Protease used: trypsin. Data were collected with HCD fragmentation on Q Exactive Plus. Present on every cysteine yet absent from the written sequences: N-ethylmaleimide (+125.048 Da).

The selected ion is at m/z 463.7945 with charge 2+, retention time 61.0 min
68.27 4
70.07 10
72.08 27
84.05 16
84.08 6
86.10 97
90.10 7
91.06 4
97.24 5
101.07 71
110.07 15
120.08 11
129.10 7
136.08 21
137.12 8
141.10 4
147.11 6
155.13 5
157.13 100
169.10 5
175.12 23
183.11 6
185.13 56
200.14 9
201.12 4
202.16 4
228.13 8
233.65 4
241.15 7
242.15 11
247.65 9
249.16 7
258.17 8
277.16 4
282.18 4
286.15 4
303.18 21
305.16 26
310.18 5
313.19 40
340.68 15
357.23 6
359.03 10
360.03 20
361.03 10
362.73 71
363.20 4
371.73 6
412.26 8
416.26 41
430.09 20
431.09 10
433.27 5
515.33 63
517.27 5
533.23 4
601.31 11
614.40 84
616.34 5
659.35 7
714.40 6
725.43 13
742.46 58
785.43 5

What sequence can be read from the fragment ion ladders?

Precursor record: m/z 463.7945 | charge 2+ | neutral mass 925.574 Da.

y ladder, read from the C-terminal end, beginning with water plus a proton (19.018):
y1 175.12: +156.10 = R
y2 303.18: +128.06 = Q
y3 416.26: +113.08 = L/I
y4 515.33: +99.07 = V
y5 614.40: +99.07 = V
y6 742.46: +128.06 = Q
From the last y ion to the whole peptide (MH+): 184.12 = a mass that would fit A + L/I

Beginning at a proton (1.007), read the b ions from the N-terminus:
b2 185.13: +184.12 = a mass that would fit A + L/I
b3 313.19: +128.06 = Q
b4 412.26: +99.07 = V

What the steps support is <184.12>QVVLQR; they leave the rest open. I and L are not distinguished.

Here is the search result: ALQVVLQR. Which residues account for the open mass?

184.12: AL, 184.121 by calculation
Its calculated mass is 925.571 Da, and the precursor gives 925.574.

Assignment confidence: almost certain, 99%
Peaks accounted for: a2 at 157.13; imm L/I at 86.10; y5 at 614.40; imm Q at 101.07; y4 at 515.33; y6 at 742.46; b2 at 185.13; y3 at 416.26; b3 at 313.19; imm V at 72.08; y1 at 175.12; y2 at 303.18; imm Q-NH3 at 84.05; y6-NH3 at 725.43; LQ internal at 242.15; QV-CO internal at 200.14; b4 at 412.26; QV internal at 228.13; y4^2+ at 258.17; y6^2+ at 371.73; y2-NH3 at 286.15